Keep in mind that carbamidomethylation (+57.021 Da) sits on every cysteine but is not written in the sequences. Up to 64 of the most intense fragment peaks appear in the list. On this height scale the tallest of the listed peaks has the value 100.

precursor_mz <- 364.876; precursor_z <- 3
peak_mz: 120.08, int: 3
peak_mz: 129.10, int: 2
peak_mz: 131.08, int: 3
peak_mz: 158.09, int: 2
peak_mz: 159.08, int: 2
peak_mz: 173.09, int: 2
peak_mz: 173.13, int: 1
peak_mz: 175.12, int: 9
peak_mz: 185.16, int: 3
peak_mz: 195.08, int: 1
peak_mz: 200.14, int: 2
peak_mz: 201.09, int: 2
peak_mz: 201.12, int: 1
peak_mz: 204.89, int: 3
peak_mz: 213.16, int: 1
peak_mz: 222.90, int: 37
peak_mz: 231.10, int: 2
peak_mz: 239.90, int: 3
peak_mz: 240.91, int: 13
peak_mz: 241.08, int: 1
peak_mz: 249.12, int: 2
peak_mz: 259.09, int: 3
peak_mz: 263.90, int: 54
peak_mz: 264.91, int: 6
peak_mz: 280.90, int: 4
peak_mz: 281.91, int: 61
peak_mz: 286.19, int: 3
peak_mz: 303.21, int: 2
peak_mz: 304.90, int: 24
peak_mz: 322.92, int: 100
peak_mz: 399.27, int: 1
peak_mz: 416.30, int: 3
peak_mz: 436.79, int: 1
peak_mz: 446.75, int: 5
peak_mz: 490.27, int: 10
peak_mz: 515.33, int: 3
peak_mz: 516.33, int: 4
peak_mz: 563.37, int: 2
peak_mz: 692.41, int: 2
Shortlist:
* LSAEEFLKR | probable, 90%
Mods: none
Chemical formula: C49H81N13O15
Calculated mass: 1091.5975 Da
Intensity explained: 12%
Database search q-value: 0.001
Protein: Actin-related protein 2/3 complex subunit 4 (MGAL_10B047496, A0A8B6DGJ7)
Species: Mytilus galloprovincialis
Neutral mass: 1091.606 Da
Residues the ladder does not order: A3-E4
Peaks accounted for:
490.27,y8²⁺
175.12,y1
446.75,y7²⁺
120.08,Imm-F
286.19,y2-NH3
416.30,y3
563.37,y4
303.21,y2
692.41,y5
200.14,y3-NH3²⁺
158.09,y1-NH3
173.13,a2
201.12,b2
399.27,y3-NH3

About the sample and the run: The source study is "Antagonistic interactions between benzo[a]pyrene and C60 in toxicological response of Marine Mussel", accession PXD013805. Source species: Mytilus galloprovincialis. Sample conditions: material: digestive gland. The proteins underwent trypsin digestion. Tandem mass spectra were obtained on LTQ Orbitrap Velos.